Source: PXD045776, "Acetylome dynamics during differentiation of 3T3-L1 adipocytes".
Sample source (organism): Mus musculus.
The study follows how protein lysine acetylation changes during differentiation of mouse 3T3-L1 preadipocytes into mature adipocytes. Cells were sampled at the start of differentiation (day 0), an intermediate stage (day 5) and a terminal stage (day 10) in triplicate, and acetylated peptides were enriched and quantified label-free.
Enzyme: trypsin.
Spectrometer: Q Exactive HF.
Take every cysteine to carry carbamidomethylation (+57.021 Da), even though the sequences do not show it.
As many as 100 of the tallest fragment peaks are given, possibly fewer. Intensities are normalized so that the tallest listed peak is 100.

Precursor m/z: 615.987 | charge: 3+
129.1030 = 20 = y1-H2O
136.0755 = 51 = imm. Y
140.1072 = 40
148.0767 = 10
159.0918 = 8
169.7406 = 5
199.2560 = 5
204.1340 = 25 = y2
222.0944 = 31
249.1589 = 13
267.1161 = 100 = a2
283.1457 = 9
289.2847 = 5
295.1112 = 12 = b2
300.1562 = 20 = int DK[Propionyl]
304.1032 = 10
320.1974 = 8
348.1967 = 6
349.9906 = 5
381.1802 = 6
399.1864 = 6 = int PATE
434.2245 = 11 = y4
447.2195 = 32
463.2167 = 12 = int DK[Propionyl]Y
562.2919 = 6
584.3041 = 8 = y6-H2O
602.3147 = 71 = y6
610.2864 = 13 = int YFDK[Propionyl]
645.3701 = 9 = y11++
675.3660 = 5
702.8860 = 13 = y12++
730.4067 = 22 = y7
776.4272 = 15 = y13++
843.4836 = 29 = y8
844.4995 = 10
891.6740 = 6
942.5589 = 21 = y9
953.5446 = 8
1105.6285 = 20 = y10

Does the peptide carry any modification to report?
Yes (propionylation on K5).

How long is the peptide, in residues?
A total of 15 residues.

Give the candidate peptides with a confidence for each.
MYFDK[Propionyl]YVLKPATEGK, probability 90%

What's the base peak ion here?
The ion a2 gives the peak at m/z 267.1161; it corresponds to the first 2 residues (MY), charge 1+, minus CO.

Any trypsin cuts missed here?
Zero missed sites.

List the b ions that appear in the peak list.
b2.

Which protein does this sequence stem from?
ATPase family AAA domain-containing protein 3A (Atad3a, Q925I1), residues 486 to 500.